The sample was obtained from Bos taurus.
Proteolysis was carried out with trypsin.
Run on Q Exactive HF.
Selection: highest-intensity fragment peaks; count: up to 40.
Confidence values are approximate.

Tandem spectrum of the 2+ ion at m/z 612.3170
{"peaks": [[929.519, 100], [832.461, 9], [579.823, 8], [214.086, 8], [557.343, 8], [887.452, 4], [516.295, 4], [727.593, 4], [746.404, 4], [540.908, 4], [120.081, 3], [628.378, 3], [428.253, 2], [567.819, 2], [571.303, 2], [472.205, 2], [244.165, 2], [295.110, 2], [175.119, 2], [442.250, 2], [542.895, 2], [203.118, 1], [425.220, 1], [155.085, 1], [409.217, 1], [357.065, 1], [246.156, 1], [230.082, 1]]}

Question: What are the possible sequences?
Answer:
1. FM[Oxidation]PGFAPLTAR (99%)

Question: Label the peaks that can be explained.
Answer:
mz,ion
929.519,y9
832.461,y8
557.343,y5
120.081,imm. F
628.378,y6
295.110,b2
175.119,y1
246.156,y2